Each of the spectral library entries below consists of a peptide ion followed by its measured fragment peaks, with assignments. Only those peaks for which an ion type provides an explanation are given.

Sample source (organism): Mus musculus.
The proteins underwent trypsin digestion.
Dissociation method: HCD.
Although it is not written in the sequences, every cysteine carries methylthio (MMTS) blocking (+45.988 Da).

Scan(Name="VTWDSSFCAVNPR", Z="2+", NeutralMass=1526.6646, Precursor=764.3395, peak_list=[(159.092, 61, "imm W"), (173.128, 21, "a2"), (201.123, 20, "b2"), (260.139, 13, "int TW-28"), (272.172, 25, "y2"), (288.134, 13, "int TW"), (302.114, 18, "int WD"), (369.190, 13, "b3-18"), (386.214, 30, "y3"), (389.146, 7, "int WDS"), (403.161, 13, "int TWD"), (485.283, 15, "y4"), (556.320, 22, "y5"), (705.317, 55, "y6"), (852.385, 50, "y7"), (939.417, 53, "y8"), (1026.449, 91, "y9"), (1123.464, 8, "y10-18"), (1141.476, 100, "y10"), (1327.555, 47, "y11"), (1428.600, 7, "y12")])
Probability: 0.99

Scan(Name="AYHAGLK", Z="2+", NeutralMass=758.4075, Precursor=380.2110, peak_list=[(147.113, 41, "y1"), (207.113, 100, "a2"), (235.108, 8, "b2"), (242.150, 17, "int AGL"), (260.197, 17, "y2"), (263.161, 74, "y5^2"), (301.130, 27, "int YH"), (344.693, 34, "y6^2"), (354.156, 21, "b3-18"), (371.229, 8, "y4-17"), (372.167, 74, "b3"), (388.256, 47, "y4"), (525.315, 79, "y5"), (688.378, 16, "y6")])
Probability: 0.98